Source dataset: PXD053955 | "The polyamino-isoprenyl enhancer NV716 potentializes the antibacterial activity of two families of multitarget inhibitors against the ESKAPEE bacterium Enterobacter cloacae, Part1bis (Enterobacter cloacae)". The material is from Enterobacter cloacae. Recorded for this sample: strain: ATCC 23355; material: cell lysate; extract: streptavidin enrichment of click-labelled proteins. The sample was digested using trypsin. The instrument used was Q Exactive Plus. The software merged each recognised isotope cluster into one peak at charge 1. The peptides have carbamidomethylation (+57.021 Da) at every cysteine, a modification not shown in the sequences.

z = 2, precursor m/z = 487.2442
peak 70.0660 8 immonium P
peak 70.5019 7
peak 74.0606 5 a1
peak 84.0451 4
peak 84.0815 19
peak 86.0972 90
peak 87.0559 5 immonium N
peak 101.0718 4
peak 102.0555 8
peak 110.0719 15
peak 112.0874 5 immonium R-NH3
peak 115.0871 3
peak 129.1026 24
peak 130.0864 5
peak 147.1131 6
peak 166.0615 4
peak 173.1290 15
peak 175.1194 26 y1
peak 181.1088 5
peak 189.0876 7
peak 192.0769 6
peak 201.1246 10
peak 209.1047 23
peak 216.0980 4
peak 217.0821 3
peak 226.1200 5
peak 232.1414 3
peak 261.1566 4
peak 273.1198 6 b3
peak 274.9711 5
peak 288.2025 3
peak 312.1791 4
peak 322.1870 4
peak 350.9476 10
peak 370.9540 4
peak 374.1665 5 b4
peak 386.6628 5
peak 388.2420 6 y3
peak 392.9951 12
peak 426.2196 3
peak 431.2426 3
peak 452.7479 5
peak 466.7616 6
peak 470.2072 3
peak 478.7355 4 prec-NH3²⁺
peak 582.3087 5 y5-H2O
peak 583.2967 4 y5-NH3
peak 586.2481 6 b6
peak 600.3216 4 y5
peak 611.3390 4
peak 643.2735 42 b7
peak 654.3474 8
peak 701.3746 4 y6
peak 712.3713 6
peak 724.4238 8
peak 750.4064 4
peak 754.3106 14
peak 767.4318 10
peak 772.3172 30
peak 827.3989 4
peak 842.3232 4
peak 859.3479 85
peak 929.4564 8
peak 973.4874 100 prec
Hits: {"TGNTPDGRR": 0.98}
Modified residues: none | Theoretical neutral mass: 972.4737 Da | Error: +0.1 ppm | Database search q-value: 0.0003 | Residues the ladder does not order: T1-N3, P5-D6